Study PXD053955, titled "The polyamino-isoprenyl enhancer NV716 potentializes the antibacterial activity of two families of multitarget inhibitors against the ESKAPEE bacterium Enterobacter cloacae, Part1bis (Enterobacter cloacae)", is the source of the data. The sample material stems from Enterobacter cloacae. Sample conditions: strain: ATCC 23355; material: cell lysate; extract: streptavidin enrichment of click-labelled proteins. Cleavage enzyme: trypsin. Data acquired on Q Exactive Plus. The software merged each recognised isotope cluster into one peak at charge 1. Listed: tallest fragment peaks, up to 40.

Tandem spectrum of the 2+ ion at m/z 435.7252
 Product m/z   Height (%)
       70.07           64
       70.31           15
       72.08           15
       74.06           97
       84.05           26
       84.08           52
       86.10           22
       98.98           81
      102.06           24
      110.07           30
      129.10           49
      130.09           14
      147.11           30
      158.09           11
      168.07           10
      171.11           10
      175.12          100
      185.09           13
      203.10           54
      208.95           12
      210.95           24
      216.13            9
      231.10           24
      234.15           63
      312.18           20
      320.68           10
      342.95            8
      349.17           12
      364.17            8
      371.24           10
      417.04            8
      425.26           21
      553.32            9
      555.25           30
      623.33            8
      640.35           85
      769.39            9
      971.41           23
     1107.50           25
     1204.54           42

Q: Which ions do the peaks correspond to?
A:
175.12  y1 +R
312.18  y2 +H
425.26  y3 +I
553.32  y4 +Q
640.35  y5 +S
320.68  y5²⁺
769.39  y6 +E
231.10  b2 +TE
158.09  y1-NH3
623.33  y5-NH3
74.06  a1
203.10  a2
84.05  imm(E-H2O)
86.10  imm(L/I)
102.06  imm(E)
110.07  imm(H)

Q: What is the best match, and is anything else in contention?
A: TESQIHR [very high, 99%]

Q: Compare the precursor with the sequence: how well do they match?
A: Since the calculated m/z is 435.7250, the error works out to +0.4 ppm.

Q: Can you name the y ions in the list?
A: y1, y2, y3, y4, y5 and y6.